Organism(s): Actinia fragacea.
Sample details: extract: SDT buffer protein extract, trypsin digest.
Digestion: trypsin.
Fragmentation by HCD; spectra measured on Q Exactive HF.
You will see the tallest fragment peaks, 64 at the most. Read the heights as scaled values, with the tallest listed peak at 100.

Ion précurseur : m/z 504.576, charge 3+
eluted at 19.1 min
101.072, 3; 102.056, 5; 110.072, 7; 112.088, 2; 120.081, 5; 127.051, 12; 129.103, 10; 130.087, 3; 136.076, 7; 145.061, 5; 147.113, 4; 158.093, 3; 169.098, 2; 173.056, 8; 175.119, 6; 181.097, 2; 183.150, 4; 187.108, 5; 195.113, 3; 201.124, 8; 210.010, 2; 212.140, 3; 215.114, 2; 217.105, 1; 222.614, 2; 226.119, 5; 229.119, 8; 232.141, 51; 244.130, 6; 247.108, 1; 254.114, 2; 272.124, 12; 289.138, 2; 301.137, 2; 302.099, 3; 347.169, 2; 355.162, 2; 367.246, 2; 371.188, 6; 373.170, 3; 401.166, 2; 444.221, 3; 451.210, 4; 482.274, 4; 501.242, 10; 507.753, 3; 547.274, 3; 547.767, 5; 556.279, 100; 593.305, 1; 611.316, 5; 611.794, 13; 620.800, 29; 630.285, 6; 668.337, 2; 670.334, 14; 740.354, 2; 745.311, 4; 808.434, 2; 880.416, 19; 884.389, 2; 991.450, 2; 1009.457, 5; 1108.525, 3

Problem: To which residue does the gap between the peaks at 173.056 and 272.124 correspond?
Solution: The match is valine (V): gap 99.068, residue mass 99.068.

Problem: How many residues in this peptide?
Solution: 14 residues in total.

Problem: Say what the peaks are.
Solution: immonium E at 102.056; immonium R-NH3 at 112.088; a2 at 145.061; y1-NH3 at 158.093; b2 at 173.056; y1 at 175.119; int. VE-CO at 201.124; y2-NH3 at 215.114; y4²⁺ at 222.614; int. VE at 229.119; y2 at 232.141; a3 at 244.130; b3-H2O at 254.114; b3 at 272.124; int. DEG at 302.099; y3 at 347.169; int. PIR at 367.246; a4 at 373.170; b4 at 401.166; y4 at 444.221; y8²⁺ at 451.210; int. PIRD at 482.274; y5 at 501.242; y9²⁺ at 507.753; y10-H2O²⁺ at 547.274; y10-NH3²⁺ at 547.767; y10²⁺ at 556.279; int. PIRDE at 611.316; y11-H2O²⁺ at 611.794; y11²⁺ at 620.800; y6 at 630.285; int. PIRDEG at 668.337; y12²⁺ at 670.334; y7 at 745.311; y8-NH3 at 884.389

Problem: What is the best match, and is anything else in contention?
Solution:
#1 GDVEPIRDEGPDGR | confident